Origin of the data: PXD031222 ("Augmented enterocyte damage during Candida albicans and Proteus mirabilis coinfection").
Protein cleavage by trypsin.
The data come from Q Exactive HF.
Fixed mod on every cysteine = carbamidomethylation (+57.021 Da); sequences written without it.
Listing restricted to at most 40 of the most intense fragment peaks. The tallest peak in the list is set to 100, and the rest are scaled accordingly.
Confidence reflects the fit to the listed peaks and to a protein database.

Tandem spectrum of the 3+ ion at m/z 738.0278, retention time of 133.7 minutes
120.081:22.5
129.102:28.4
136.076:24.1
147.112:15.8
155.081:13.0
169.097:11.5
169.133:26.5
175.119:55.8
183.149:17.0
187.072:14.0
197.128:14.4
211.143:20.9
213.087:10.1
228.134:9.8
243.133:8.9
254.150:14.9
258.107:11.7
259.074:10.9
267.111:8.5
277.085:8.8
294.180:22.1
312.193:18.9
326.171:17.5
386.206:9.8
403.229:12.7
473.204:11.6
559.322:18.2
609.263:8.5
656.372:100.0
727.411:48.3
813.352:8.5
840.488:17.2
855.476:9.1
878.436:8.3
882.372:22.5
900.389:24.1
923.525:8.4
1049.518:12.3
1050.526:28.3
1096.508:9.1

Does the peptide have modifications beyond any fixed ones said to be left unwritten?
Yes, the following: oxidation on M13.

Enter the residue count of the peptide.
A total of 21 residues.

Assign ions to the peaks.
175.119 [y1], 403.229 [y3], 559.322 [y5], 656.372 [y6], 727.411 [y7], 840.488 [y8], 228.134 [b3], 609.263 [b6], 813.352 [b8], 900.389 [b9], 1096.508 [b11], 386.206 [y3-NH3], 923.525 [y9-CH4SO], 882.372 [b9-H2O], 155.081 [internal-PG], 169.097 [internal-AP], 169.133 [internal-PV-CO], 197.128 [internal-PV], 254.150 [internal-PGV], 259.074 [internal-EM[Oxidation]-H2O], 267.111 [internal-EH], 277.085 [internal-EM[Oxidation]], 326.171 [internal-PVE], 473.204 [internal-PVEM[Oxidation]], 120.081 [imm F]

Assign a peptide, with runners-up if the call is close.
{"GAVEHDGFSPVEM[Oxidation]IAPGVIDR": "99%"}

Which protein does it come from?
ATP synthase subunit alpha (atpA, B4F0E5, Proteus mirabilis), residues 119 to 139.

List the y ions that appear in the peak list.
y1, y3, y5, y6, y7 and y8.